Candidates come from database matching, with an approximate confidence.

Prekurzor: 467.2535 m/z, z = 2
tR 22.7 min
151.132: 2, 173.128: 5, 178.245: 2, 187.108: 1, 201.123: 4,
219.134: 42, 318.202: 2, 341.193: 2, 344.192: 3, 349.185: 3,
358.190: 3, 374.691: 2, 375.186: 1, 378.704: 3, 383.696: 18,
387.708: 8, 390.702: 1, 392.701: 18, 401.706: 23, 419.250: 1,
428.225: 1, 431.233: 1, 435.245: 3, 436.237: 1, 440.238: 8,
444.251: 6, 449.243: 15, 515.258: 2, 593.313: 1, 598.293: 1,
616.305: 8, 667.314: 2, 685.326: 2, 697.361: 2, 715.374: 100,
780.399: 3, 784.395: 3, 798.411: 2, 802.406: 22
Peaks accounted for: 187.108 (internal-VS), 201.123 (y2-H2O), 219.134 (y2), 318.202 (y3), 341.193 (b3), 349.185 (b7-H2O++), 358.190 (b7++), 375.186 (internal-SSTV), 392.701 (b8-H2O++), 401.706 (b8++), 419.250 (y4), 428.225 (b4), 515.258 (b5), 593.313 (y6), 598.293 (b6-H2O), 616.305 (b6), 697.361 (b7-H2O), 715.374 (b7), 784.395 (b8-H2O), 802.406 (b8)
Plausible peptides:
* SPRSSTVSL | 99%
PTMs: none | Formula: C38H68N12O15 | Precursor mass error: -0.3 ppm | Share of listed intensity explained: 73% | Backbone bonds with an ion: 6 of 8 | Protein: Bridge-like lipid transfer protein family member 3B (BLTP3B, A0JNW5) | Position in protein: 1327-1335

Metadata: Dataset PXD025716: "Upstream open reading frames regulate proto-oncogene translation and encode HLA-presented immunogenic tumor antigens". Sample species: Homo sapiens. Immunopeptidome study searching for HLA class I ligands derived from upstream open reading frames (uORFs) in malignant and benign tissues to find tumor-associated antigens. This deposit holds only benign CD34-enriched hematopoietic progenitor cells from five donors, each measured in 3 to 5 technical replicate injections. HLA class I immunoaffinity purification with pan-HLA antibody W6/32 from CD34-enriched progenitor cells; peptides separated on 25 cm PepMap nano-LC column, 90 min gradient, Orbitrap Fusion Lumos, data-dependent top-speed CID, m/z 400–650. The spectra come from peptides that were not subjected to protease digestion. The technique used to fragment the peptides was CID.